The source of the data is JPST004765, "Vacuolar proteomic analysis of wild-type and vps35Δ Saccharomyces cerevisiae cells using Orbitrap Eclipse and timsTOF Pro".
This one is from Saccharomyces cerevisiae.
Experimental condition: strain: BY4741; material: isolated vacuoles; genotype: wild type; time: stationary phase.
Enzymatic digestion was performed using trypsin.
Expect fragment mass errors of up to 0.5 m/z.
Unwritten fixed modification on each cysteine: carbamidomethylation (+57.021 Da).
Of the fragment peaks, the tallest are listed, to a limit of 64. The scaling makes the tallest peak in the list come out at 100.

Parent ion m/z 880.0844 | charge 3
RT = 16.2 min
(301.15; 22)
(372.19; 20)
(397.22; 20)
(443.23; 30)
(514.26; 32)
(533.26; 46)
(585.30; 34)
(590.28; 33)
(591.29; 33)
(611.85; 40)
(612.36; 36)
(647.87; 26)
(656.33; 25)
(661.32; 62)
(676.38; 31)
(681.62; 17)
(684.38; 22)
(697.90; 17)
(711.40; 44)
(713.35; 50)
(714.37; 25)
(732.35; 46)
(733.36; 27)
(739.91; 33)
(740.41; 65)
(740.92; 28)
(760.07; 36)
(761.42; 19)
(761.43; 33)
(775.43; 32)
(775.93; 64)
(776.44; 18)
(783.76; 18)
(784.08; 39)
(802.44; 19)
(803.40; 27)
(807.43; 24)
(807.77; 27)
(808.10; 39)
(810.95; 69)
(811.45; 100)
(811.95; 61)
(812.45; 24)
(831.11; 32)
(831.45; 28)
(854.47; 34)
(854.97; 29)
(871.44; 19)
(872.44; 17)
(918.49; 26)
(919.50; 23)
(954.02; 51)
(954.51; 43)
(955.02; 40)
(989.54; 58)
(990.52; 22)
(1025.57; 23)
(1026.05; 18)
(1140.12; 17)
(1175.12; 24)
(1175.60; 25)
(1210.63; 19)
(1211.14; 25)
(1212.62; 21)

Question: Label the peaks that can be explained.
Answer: 443.23 b4, 533.26 y6, 590.28 y7, 611.85 b12 2+, 661.32 y8, 711.40 b15 2+, 732.35 y9, 733.36 y9 13C, 739.91 b16 2+, 775.43 b17 2+, 803.40 y10, 810.95 b18 2+, 854.47 b19 2+, 918.49 b21 2+, 954.02 b22 2+, 989.54 b23 2+, 1175.12 b28 2+, 1210.63 b29 2+

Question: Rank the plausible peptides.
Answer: EILSGFHNAGPVAGAGAASGAAAAGGDAAAE
Certainty: almost certain, 99%

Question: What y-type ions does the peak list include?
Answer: y6, y7, y8, y9 and y10.

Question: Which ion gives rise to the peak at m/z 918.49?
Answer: The annotation at m/z 918.49 is b21 2+, which stands for the first 21 residues (EILSGFHNAGPVAGAGAASGA), charge 2+.